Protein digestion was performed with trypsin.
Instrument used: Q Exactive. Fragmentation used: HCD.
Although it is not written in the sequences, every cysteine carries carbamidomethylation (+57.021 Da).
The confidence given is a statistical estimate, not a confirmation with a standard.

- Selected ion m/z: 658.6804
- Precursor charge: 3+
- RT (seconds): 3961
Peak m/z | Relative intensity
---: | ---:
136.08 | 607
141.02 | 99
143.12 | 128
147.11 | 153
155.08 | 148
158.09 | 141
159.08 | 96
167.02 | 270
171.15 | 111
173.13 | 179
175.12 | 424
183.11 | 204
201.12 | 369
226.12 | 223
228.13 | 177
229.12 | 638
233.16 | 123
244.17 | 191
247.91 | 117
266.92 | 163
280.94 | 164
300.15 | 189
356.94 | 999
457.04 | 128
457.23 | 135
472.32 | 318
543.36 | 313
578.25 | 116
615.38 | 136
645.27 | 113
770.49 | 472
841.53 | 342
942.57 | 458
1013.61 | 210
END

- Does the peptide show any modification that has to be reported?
  The answer is no.

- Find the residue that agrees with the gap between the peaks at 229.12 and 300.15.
  The two peaks differ by 71.03; this matches alanine (A), residue mass 71.04.

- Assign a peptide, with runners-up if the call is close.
  IDAYDGPQTATALNAVVVR, 0.99

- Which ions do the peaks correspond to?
  136.08 is Y immonium; 155.08 is int GP; 158.09 is y1-NH3; 175.12 is y1; 201.12 is a2; 226.12 is int PQ; 228.13 is int LN; 229.12 is b2; 300.15 is b3; 472.32 is y4; 543.36 is y5; 578.25 is b5; 770.49 is y7; 841.53 is y8; 942.57 is y9; 1013.61 is y10

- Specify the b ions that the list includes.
  b2, b3 and b5.